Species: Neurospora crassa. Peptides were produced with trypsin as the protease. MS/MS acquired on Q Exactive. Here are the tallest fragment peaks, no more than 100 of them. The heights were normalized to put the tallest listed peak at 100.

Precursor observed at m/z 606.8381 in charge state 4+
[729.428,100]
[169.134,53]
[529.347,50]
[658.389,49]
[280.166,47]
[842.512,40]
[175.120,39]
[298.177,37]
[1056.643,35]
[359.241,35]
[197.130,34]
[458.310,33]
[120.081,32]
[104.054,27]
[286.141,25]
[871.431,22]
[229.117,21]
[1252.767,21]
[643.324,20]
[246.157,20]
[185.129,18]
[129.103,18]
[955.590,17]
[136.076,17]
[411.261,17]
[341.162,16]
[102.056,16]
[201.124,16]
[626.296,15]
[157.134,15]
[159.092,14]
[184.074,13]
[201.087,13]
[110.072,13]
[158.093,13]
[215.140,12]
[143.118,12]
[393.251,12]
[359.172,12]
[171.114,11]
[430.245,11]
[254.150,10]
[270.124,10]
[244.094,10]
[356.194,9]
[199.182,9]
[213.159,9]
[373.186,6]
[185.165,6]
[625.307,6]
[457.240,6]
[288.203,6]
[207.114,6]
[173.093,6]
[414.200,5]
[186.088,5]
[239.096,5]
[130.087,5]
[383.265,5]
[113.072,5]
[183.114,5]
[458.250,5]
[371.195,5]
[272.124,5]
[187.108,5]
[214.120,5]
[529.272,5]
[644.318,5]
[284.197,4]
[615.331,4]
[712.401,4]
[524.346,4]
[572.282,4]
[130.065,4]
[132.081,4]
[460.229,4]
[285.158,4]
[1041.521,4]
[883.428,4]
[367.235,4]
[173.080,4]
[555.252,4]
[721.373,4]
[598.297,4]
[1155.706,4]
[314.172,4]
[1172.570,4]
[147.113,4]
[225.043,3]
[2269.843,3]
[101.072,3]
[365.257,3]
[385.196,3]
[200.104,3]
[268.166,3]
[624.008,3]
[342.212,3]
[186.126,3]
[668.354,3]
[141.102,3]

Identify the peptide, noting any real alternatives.
- WTAVNALDLGMPVTLIAEAVLAR, 99%

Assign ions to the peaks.
- 102.056: imm E
- 104.054: imm M
- 143.118: internal AV-CO
- 157.134: internal AL-CO
- 158.093: y1-NH3
- 159.092: imm W
- 169.134: internal PV-CO
- 171.114: internal AV
- 173.093: internal TA
- 175.120: y1
- 183.114: internal VT-H2O
- 185.129: internal AL
- 185.165: internal VL-CO
- 186.088: internal NA
- 186.126: internal VN-CO
- 197.130: internal PV
- 201.087: internal AE
- 201.124: internal VT
- 213.159: internal VL
- 214.120: internal VN
- 215.140: internal TL
- 229.117: internal LD
- 246.157: y2
- 270.124: b2-H2O
- 272.124: internal AEA
- 280.166: internal PVT-H2O
- 284.197: internal AVL
- 285.158: internal AVN
- 286.141: internal DLG
- 298.177: internal PVT
- 314.172: internal IAE
- 341.162: b3-H2O
- 342.212: y3-NH3
- 356.194: internal AVNA
- 359.172: b3
- 359.241: y3
- 371.195: internal AEAV
- 411.261: internal PVTL
- 414.200: internal NALD
- 458.310: y4
- 524.346: internal PVTLI
- 529.347: y5
- 555.252: b5-NH3
- 572.282: b5
- 625.307: b6-H2O
- 626.296: b6-NH3
- 643.324: b6
- 658.389: y6
- 712.401: y7-NH3
- 729.428: y7
- 842.512: y8
- 871.431: b8
- 955.590: y9
- 1056.643: y10
- 1155.706: y11
- 1172.570: b11
- 1252.767: y12

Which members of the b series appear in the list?
b3, b5, b6, b8 and b11.

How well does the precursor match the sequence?
Expected m/z 606.8384; deviation -0.6 ppm.